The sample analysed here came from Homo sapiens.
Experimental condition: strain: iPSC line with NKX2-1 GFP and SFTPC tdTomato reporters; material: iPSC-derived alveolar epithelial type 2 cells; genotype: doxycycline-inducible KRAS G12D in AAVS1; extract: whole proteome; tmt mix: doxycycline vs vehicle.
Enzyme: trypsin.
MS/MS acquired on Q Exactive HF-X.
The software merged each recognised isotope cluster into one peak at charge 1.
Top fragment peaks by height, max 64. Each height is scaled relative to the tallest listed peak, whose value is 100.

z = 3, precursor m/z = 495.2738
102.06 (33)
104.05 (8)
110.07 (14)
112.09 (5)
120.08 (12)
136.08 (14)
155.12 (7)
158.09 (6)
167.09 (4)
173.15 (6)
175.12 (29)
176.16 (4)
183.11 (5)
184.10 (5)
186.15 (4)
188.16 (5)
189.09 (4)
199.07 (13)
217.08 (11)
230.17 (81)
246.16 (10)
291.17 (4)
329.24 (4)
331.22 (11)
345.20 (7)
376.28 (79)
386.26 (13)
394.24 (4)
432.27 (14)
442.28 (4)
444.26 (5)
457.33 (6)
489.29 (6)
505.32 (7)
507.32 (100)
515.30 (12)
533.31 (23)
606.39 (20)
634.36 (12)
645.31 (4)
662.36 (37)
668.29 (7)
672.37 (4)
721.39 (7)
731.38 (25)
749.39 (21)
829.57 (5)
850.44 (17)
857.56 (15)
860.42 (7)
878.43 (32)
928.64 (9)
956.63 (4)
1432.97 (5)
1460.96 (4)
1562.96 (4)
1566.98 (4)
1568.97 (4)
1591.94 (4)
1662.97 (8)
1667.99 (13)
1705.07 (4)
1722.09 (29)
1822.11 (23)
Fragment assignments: y1 at 376.28 | y2 at 507.32 | y3 at 606.39 | b1 at 331.22 | b2 at 432.27 | b3 at 533.31 | b4 at 662.36 | b5 at 749.39 | b6 at 878.43 | b3-H2O at 515.30 | b5-H2O at 731.38 | b6-H2O at 860.42 | a3 at 505.32 | a4 at 634.36 | a5 at 721.39 | a6 at 850.44 | internal ES-CO at 189.09 | internal ES-H2O at 199.07 | internal ES at 217.08 | imm E at 102.06 | imm M at 104.05 | intact tag at 230.17
Best hit: (+229.16)-TTTESEVMK(+229.16), probability 0.99
Modifications: a TMT 6/10/11-plex tag on the N-terminus and a TMT 6/10/11-plex tag on K9; Chemical formula: C57[13C]8H112N12[15N]2O22S; Intensity explained: 63%; Protein match: C-1-tetrahydrofolate synthase, cytoplasmic (MTHFD1, P11586); Position in protein: 75-83; Taxon: Homo sapiens; Stretches of unproven order: none